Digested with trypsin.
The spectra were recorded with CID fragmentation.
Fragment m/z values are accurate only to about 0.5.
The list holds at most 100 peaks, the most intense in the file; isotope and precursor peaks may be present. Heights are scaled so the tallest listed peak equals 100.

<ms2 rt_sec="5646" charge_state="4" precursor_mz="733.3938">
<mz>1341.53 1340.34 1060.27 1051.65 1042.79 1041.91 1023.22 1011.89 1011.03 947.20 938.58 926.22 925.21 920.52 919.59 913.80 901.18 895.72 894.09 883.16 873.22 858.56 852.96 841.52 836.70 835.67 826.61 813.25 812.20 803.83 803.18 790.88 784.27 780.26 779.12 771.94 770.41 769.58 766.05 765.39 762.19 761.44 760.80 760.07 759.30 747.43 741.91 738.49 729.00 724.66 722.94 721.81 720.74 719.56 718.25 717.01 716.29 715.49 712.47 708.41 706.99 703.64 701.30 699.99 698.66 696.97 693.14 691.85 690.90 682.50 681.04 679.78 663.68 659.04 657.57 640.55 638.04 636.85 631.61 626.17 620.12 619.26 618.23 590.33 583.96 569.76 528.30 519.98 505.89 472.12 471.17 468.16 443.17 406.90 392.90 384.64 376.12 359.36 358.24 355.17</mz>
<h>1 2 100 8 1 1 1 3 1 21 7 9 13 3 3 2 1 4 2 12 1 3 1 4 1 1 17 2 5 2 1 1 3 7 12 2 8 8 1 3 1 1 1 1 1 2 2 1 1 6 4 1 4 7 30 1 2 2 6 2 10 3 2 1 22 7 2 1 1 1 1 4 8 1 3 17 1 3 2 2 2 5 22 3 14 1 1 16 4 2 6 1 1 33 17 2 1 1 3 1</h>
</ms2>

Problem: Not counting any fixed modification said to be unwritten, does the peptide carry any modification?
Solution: Yes. Reportable: a TMT 6/10/11-plex tag on the N-terminus, carbamidomethylation on H4 and a TMT 6/10/11-plex tag on K12.

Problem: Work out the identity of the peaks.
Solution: 779.12 y7; 719.56 y11^2+; 826.61 y13^2+ +IT; 883.16 y14^2+ +L; 947.20 y15^2+ +Q; 1060.27 y17^2+ +PE; 706.99 y17^3+; 358.24 b1 +[TMT6plex]-Q; 471.17 b2 +L; 618.23 b3 +F; 406.90 b4^2+ +H[Carbamidomethyl]; 519.98 b6^2+ +PE; 583.96 b7^2+ +Q; 640.55 b8^2+ +L; 696.97 b9^2+ +I; 718.25 b14^3+; 590.33 a3; 359.36 b1 M+1; 472.12 b2 M+1; 780.26 y7 M+1

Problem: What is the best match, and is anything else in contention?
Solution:
1. [TMT6plex]-QLFH[Carbamidomethyl]PEQLITGK[TMT6plex]EDAANNYAR: 90%

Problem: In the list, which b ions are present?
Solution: b1, b2, b3, b4, b6, b7, b8, b9 and b14.

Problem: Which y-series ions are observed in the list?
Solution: y7, y11, y13, y14, y15 and y17.

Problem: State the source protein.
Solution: Tubulin alpha-1A chain (Tuba1a, P68369), residues 85 to 105; it is shared, with other genes numbering 6.